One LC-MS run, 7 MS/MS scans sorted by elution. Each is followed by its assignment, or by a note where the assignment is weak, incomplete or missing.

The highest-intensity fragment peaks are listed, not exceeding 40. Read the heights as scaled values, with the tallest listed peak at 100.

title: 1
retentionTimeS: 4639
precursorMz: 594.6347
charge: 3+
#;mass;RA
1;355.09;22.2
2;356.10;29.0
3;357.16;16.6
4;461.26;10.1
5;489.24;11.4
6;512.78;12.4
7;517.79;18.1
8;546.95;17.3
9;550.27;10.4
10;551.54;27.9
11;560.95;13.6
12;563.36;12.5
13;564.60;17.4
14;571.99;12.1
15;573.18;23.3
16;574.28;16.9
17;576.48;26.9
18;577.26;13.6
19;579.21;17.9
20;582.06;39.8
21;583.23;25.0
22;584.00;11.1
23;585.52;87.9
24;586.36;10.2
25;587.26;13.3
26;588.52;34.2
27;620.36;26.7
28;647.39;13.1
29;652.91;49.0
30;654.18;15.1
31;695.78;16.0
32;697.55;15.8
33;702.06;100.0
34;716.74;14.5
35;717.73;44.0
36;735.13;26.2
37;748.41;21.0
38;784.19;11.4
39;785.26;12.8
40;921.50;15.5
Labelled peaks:
mz,ion
461.26,b8++
489.24,y4+
512.78,y8++
517.79,b9++
582.06,b10++
588.52,precursor-H2O+++
620.36,y5+
647.39,b11++
748.41,y6+
921.50,b8+
Interpretation: DN[+0.9840]AKNTLYLQMNSLR
Reliability: 0.30
Competing matches: DNAKN[+0.9840]TLYLQMNSLR, 0.30
Positional isomers that this scan does not fully resolve.

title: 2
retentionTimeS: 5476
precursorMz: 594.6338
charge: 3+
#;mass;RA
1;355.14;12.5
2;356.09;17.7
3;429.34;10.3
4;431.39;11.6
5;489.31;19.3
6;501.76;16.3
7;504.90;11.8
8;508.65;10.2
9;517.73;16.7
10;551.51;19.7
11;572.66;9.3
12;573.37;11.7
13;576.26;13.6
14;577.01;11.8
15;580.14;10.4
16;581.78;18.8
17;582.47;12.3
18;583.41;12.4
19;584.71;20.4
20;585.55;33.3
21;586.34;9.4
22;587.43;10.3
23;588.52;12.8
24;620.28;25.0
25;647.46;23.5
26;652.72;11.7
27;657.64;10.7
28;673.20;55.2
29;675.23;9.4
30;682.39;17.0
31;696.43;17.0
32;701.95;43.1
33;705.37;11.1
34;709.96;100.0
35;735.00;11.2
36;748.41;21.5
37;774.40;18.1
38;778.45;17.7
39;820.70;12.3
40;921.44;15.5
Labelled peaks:
mz,ion
429.34,b4+
431.39,y7++
489.31,y4+
517.73,b9++
581.78,b10++
620.28,y5+
647.46,b11++
748.41,y6+
921.44,b8+
Interpretation: DNAKN[+0.9840]TLYLQMNSLR
Reliability: 0.50
Competing matches: DN[+0.9840]AKNTLYLQMNSLR, 0.25
Positional isomers that this scan does not fully resolve.

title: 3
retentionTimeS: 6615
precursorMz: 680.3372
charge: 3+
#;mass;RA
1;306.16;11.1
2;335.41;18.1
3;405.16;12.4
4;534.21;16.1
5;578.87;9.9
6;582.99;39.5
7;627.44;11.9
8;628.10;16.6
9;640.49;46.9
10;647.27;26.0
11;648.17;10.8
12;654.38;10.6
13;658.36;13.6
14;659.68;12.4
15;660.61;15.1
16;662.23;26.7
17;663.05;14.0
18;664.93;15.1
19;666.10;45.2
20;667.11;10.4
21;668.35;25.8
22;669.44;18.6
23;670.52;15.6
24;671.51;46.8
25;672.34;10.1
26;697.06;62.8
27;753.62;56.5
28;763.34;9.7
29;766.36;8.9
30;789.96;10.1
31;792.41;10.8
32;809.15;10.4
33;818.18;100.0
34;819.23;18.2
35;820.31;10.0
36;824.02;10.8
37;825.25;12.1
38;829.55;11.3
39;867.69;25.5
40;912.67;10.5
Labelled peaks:
mz,ion
306.16,b2+
335.41,y6++
405.16,b3+
534.21,b4+
578.87,y16+++
582.99,y11++
640.49,y12++
647.27,b5+
648.17,b5+ isotope
697.06,y13++
753.62,y14++
766.36,y7-H2O+
818.18,y15++
867.69,y16++
Interpretation: [+43.0058]-DFVEILDGGHEDAPLRGR
Reliability: 0.40

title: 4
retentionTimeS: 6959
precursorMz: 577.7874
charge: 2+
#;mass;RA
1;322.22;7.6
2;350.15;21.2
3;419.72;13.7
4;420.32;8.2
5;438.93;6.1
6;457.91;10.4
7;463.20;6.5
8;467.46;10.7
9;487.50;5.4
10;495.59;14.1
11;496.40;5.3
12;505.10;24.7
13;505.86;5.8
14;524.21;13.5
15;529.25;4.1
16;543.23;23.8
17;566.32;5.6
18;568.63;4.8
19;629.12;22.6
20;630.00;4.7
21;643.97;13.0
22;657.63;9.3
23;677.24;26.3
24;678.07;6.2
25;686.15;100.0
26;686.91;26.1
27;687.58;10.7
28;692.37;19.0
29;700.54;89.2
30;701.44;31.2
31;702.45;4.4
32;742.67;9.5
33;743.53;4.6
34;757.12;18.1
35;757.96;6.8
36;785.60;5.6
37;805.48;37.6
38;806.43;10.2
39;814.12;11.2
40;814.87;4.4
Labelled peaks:
mz,ion
322.22,a2+
350.15,b2+
463.20,b3+
529.25,y4+
692.37,y5+
805.48,y6+
806.43,y6+ isotope
Interpretation: YWLYYLHP
Reliability: 0.70

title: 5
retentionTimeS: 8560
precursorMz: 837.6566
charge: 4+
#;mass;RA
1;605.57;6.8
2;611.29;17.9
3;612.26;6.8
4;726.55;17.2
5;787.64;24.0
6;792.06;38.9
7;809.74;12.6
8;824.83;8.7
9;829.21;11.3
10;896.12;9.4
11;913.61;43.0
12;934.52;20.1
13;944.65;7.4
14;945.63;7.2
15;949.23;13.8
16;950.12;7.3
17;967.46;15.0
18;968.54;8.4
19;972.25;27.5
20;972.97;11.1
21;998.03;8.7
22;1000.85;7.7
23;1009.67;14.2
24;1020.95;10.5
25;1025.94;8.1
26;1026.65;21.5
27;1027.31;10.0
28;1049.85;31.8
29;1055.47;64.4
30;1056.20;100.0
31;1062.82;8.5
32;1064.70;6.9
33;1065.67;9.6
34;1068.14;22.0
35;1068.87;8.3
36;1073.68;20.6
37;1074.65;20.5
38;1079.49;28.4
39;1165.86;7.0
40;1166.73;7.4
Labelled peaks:
mz,ion
605.57,y9++
611.29,y4+
612.26,y4+ isotope
726.55,y11++ or y5+
913.61,b24+++
944.65,y15++
949.23,b17++
967.46,y7+
968.54,y7+ isotope
1055.47,y26+++
1064.70,y17-H2O++
1068.14,b27+++
1073.68,y17++
1165.86,y19++
Interpretation: LASYLDKVQALEEANNDLENKIQDWYDK + a sodium ion in place of a proton (+21.982 Da) (site open)
Reliability: 0.90

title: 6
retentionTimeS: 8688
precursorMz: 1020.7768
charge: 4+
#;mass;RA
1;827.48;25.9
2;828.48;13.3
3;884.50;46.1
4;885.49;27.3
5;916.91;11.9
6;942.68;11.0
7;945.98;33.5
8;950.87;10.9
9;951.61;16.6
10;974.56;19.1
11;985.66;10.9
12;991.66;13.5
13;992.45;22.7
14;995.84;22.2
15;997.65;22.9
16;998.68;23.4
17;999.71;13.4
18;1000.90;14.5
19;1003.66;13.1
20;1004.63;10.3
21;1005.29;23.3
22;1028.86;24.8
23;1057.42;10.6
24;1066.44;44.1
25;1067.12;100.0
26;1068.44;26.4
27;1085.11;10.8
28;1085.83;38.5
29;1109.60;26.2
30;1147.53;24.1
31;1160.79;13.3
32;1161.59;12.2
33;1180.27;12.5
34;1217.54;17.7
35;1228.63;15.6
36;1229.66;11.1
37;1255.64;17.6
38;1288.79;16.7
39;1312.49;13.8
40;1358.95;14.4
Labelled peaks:
mz,ion
827.48,y8+
828.48,y8+ isotope
884.50,y9+
885.49,y9+ isotope
997.65,y10+
1066.44,b28+++
1109.60,b10+
1228.63,y12+
1229.66,y12+ isotope
Interpretation: N[+0.9840]ADLQVLKPEPELVYEDLRGSVTFHC[+57.0215]ALGPEVANVAK
Reliability: 0.40
Competing matches: NADLQ[+0.9840]VLKPEPELVYEDLRGSVTFHC[+57.0215]ALGPEVANVAK, 0.20; NADLQVLKPEPELVYEDLRGSVTFHC[+57.0215]ALGPEVANVAK at M+1, 0.15; NADLQVLKPEPELVYEDLRGSVTFHC[+57.0215]ALGPEVAN[+0.9840]VAK, 0.05

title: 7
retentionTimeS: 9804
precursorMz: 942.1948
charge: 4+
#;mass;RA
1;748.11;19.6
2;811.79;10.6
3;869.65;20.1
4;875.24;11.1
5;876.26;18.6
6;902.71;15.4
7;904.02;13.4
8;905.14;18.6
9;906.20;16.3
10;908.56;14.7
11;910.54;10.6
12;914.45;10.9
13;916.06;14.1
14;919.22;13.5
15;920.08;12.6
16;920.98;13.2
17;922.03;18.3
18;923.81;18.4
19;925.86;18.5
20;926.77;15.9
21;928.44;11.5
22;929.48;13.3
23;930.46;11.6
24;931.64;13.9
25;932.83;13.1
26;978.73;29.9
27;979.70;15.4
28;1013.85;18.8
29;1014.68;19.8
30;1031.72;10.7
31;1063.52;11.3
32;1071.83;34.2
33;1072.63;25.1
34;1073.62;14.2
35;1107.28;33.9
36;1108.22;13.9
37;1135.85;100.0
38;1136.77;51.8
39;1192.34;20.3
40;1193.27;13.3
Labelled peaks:
mz,ion
748.11,b14++
869.65,b17++
905.14,b18++
978.73,y18++
1071.83,y20++
1107.28,y21++
1135.85,y22++
1192.34,y23++
Interpretation: MGHLTC[+57.0215]FAGGMFALGADAAPEGMAQHYLELGAEIAR at M+2
Reliability: 0.60

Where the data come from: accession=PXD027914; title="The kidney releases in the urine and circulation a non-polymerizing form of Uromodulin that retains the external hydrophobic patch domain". organism=Homo sapiens. Conditions of this sample: method: Orbitrap Fusion Lumos, trypsin digest, CID. The protein sample was treated with trypsin for digestion. Fragmentation: CID. MS2 resolution: low (0.5 m/z tolerance).